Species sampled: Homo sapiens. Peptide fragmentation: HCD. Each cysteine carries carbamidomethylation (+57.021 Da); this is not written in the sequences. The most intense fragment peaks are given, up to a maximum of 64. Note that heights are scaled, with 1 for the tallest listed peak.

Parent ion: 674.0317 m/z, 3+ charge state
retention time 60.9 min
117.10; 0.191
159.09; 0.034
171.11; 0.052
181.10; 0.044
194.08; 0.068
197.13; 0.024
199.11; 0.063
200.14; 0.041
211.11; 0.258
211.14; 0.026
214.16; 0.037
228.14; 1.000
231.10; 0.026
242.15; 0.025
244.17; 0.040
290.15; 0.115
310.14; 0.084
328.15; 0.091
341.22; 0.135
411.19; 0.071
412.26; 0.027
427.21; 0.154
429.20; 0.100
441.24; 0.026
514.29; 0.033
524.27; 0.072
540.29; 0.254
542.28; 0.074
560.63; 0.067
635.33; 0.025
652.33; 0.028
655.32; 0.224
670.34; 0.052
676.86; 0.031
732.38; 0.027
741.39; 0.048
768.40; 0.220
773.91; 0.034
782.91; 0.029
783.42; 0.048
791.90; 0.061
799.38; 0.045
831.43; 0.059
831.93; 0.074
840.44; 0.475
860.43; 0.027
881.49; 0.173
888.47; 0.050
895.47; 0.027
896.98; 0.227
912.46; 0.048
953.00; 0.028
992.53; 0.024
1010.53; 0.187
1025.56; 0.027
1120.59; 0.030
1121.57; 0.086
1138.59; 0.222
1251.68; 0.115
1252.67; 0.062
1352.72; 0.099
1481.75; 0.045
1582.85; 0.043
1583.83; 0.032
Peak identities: 290.15 is y2, 427.21 is y3, 540.29 is y4, 655.32 is y5, 768.40 is y6, 881.49 is y7, 1138.59 is y9, 1251.68 is y10, 1352.72 is y11, 676.86 is y11^2, 1481.75 is y12, 741.39 is y12^2, 791.90 is y13^2, 840.44 is y14^2, 560.63 is y14^3, 896.98 is y15^2, 228.14 is b2, 341.22 is b3, 1120.59 is y9-H2O, 732.38 is y12-H2O^2, 782.91 is y13-H2O^2, 831.43 is y14-H2O^2, 831.93 is y14-NH3^2, 888.47 is y15-NH3^2, 211.11 is b2-NH3, 200.14 is a2, 171.11 is internal PT-CO, 181.10 is internal PT-H2O, 199.11 is internal PT, 211.14 is internal LP, 214.16 is internal QL-CO, 231.10 is internal TE, 242.15 is internal QL, 310.14 is internal PTE-H2O, 328.15 is internal PTE, 429.20 is internal PTET, 441.24 is internal LPTE, 542.28 is internal PTETL, 670.34 is internal PTETLQ, 783.42 is y13-H2O^2+i
Hits:
  VQLPTETLQELLDLHRD (99%)
Modifications: none; Molecular formula: C88H146N24O30; Observed mass: 2019.073 Da